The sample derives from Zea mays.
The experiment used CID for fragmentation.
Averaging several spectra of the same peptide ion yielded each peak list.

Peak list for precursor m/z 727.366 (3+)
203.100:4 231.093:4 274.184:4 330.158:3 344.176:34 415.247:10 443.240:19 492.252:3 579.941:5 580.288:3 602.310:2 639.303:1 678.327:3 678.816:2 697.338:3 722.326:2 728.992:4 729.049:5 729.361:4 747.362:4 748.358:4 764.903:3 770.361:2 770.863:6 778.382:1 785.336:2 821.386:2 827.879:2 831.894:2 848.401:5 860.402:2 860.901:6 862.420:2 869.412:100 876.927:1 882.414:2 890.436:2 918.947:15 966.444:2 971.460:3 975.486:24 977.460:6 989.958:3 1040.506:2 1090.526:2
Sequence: TELVPTSPHQLETGTAEDVR, secure, 99%
PTMs: none
Elemental formula: C92H150N26O35
Monoisotopic mass: 2179.0757 Da
Intensity explained: 78%
Cleavages seen: 11 of 19
Residues whose order the peaks leave open: T1-E2, P5-T6, S7-P8, H9-Q10, G14-A16, E17-D18, V19-R20
Labelled peaks: 203.100 (a(2)), 231.093 (b(2)), 274.184 (y(2)), 344.176 (b(3)), 415.247 (a(4)), 443.240 (b(4)), 602.310 (b(11)++), 678.327 (y(12)++), 729.361 (y(7)-H2O), 747.362 (y(7)), 770.361 (y(14)++), 831.894 (b(16)++), 848.401 (y(8)), 860.402 (y(16)-H2O++), 860.901 (y(16)-NH3++), 869.412 (y(16)++), 918.947 (y(17)++), 975.486 (y(18)++), 977.460 (y(9)), 1090.526 (b(10))